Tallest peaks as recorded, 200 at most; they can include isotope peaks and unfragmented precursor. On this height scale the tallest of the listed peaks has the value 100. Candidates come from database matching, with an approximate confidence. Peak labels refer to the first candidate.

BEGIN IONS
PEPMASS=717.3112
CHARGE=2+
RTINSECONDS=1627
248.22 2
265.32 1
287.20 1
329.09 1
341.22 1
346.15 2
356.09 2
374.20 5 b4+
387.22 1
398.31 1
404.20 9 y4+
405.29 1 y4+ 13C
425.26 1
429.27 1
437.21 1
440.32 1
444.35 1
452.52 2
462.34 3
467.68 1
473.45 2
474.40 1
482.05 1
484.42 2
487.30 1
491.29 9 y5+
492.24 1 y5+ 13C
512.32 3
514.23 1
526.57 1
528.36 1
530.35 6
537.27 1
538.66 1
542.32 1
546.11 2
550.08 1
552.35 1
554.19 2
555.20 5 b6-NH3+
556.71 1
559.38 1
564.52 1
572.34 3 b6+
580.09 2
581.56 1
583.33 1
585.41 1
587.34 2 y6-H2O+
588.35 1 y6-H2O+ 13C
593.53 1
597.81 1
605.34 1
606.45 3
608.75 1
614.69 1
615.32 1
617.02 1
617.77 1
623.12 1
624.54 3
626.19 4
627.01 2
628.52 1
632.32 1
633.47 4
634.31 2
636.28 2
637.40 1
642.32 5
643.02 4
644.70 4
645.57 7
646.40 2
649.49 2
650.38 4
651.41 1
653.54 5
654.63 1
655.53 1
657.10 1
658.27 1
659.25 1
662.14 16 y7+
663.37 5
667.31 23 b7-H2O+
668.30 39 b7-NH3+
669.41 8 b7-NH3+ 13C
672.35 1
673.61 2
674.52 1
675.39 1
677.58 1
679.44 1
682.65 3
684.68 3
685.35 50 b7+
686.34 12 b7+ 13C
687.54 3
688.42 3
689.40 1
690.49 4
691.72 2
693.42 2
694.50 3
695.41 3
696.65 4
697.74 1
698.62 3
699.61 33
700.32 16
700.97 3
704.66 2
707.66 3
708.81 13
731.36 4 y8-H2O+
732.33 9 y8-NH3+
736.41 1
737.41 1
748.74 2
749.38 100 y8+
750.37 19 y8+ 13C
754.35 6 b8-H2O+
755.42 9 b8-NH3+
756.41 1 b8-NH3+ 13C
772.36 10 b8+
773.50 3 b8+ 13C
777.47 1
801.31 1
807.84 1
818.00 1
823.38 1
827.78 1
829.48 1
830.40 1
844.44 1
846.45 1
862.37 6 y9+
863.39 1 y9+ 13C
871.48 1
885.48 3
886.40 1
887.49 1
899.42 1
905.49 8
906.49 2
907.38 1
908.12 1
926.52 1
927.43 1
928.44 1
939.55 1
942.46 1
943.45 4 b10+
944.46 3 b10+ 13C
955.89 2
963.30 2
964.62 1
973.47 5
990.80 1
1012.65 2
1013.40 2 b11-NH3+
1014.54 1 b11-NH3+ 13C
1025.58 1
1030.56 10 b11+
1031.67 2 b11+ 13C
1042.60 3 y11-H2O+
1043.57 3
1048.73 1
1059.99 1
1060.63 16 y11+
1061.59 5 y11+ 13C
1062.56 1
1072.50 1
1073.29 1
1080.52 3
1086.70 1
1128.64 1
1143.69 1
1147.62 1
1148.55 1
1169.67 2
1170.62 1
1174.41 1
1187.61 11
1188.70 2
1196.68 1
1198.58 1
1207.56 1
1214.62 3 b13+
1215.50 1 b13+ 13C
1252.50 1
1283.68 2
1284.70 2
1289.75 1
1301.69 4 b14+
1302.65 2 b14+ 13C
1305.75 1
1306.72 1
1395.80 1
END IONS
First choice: GDNSPTISGNSPSSN, very high, 99%
PTMs: none
Mass error: +0.8 ppm
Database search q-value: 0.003
Peptide ends: one end was not made by the enzyme
Residues the ladder does not order: G1-S4, P5-T6, G9-N10, P12-S13

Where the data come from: The sample was taken from Clostridioides difficile 050-P50-2011. Experimental condition: material: cells (cytoplasmic proteome); genotype: wild type; treatment: high iron; dose: 15 µM iron; time: exponential growth phase; medium: Clostridium difficile minimal medium (CDMM). Proteolysis was carried out with trypsin. Instrument used: LTQ Orbitrap Elite. Fragmentation used: CID. MS2 resolution: low (0.5 m/z tolerance).